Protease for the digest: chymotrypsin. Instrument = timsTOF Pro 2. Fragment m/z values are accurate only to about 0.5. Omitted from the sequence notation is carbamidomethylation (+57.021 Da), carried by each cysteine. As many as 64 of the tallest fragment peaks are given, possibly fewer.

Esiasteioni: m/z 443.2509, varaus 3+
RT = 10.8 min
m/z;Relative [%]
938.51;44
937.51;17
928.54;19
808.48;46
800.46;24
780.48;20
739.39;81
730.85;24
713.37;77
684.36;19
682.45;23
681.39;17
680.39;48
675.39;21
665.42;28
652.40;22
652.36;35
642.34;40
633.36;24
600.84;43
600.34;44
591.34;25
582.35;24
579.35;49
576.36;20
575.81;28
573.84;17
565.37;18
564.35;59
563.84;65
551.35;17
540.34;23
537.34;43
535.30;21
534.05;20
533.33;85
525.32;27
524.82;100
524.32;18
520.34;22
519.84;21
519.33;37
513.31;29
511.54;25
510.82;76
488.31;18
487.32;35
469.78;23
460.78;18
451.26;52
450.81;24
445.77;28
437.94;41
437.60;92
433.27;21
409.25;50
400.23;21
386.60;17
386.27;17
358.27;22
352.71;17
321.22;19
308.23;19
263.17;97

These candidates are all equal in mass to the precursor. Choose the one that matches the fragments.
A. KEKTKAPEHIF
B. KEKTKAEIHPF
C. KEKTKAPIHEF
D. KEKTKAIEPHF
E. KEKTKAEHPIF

KEKTKAEIHPF, labeled B.

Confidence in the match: secure
Marked peaks:
* 263.17 = y2
* 308.23 = b5²⁺
* 358.27 = a3
* 386.27 = b3
* 400.23 = y3
* 437.60 = precursor-H2O³⁺
* 487.32 = b4
* 513.31 = y4
* 524.32 = b9-H2O²⁺
* 533.33 = b9²⁺
* 600.34 = y10²⁺
* 642.34 = y5
* 713.37 = y6
* 928.54 = b8